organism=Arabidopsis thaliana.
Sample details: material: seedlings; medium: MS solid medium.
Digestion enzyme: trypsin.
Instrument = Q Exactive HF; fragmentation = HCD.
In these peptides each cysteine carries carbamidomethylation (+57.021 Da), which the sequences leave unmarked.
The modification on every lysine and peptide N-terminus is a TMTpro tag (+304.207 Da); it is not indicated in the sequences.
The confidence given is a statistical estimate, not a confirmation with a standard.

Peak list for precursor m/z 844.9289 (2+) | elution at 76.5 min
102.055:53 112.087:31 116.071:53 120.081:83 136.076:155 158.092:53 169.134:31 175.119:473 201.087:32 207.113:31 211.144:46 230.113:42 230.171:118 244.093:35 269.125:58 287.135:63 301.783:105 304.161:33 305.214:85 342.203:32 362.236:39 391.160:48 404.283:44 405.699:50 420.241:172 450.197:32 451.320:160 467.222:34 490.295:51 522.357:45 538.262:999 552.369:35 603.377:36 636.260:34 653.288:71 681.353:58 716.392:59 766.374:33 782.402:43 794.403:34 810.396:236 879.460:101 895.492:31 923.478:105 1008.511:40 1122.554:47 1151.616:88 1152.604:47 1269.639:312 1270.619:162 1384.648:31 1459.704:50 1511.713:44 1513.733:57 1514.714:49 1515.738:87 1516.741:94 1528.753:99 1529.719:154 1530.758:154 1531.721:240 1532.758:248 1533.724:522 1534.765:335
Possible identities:
- DFNEILDAYER 0.99
Mass error: +3.2 ppm | Explained intensity: 46% | Bonds covered: 10 of 10
Fragment matches: 102.06 is immonium E, 112.09 is immonium R-NH3, 120.08 is immonium F, 136.08 is immonium Y, 158.09 is y1-NH3, 175.12 is y1, 244.09 is int NE, 287.14 is y2-NH3, 304.16 is y2, 305.21 is tag ion, 342.20 is int ILD, 391.16 is int FNE, 420.24 is b1, 450.20 is y3-NH3, 467.22 is y3, 538.26 is y4, 636.26 is y5-NH3, 653.29 is y5, 681.35 is b3, 766.37 is y6, 782.40 is a4, 810.40 is b4, 879.46 is y7, 923.48 is b5, 1008.51 is y8, 1122.55 is y9, 1514.71 is b10